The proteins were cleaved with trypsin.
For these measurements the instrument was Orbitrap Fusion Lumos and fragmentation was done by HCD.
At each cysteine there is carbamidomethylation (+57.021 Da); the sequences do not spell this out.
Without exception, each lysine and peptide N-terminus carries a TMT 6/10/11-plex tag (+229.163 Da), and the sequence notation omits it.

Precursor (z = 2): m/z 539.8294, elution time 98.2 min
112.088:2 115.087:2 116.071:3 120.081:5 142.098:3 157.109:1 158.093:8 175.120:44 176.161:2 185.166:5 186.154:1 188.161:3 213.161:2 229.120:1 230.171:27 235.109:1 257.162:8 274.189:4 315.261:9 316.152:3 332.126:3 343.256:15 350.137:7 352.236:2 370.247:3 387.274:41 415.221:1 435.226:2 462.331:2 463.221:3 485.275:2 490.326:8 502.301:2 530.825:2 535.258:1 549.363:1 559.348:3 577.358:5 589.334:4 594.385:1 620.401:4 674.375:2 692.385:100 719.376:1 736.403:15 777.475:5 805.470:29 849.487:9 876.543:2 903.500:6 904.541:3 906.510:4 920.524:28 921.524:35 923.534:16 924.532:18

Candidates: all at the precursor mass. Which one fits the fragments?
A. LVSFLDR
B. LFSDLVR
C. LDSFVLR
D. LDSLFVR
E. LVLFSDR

The answer is B, LFSDLVR. Match counts for b and y ions: 4 for A, 12 for B, 6 for C, 6 for D and 4 for E.

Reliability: secure
Peak assignments: y1 = 175.120, y2 = 274.189, y3 = 387.274, y4 = 502.301, y5 = 589.334, y6 = 736.403, b1 = 343.256, b2 = 490.326, b3 = 577.358, b4 = 692.385, b5 = 805.470, b6 = 904.541, y1-18 = 157.109, y1-17 = 158.093, y2-17 = 257.162, y3-17 = 370.247, y4-17 = 485.275, y6-17 = 719.376, b3-18 = 559.348, b4-18 = 674.375, a1 = 315.261, a2 = 462.331, a3 = 549.363, a5 = 777.475, a6 = 876.543, precursor-18^2+ = 530.825, internal LV-28 = 185.166, internal LV = 213.161, internal DL = 229.120, internal FS = 235.109, internal SDL = 316.152, internal FSD-18 = 332.126, internal FSD = 350.137, internal SDLV = 415.221, internal FSDL = 463.221, immonium R-17 = 112.088, immonium F = 120.081, tag ion = 230.171